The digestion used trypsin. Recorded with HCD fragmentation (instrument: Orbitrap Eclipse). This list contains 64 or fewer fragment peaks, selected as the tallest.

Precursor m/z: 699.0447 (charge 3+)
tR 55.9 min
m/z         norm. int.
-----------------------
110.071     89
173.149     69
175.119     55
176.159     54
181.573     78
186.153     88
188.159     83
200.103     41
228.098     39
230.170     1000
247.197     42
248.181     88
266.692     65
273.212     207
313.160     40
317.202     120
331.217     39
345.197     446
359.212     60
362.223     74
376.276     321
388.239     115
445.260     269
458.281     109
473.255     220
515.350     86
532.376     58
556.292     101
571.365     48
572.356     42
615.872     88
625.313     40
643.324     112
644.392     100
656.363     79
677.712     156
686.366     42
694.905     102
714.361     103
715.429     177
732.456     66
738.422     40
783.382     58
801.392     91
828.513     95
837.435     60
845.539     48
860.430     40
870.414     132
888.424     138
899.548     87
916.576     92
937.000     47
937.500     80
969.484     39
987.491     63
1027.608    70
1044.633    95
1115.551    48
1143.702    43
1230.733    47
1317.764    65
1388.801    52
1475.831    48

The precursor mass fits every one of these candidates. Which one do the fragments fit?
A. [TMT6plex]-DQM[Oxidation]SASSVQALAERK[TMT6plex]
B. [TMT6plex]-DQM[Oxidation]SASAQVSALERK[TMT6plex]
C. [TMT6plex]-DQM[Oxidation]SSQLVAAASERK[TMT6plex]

A. Count the b and y ions that match: 19 for A, 15 for B and 11 for C.

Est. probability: 0.99
Marked peaks: 230.17: whole tag, 345.20: b1, 376.28: y1, 445.26: a2, 473.26: b2, 715.43: y4-NH3, 677.71: parent-CH4SO³⁺, 888.42: b7-CH4SO, 317.20: a1, 643.32: b4-CH4SO, 714.36: b5-CH4SO, 694.91: y11²⁺, 556.29: b3-CH4SO, 644.39: y3-NH3, 1044.63: y7, 828.51: y5-NH3, 916.58: y6, 801.39: b6-CH4SO, 615.87: y9²⁺, 899.55: y6-NH3, 515.35: y2-NH3, 1027.61: y7-NH3, 732.46: y4, 266.69: y2²⁺, 1317.76: y10, 987.49: b8-CH4SO, 532.38: y2, 1388.80: y11, 1475.83: y12, 845.54: y5, 1115.55: b9-CH4SO, 1230.73: y9, 1143.70: y8, 572.36: y8²⁺, 200.10: int QA, 738.42: y12²⁺, 860.43: b14²⁺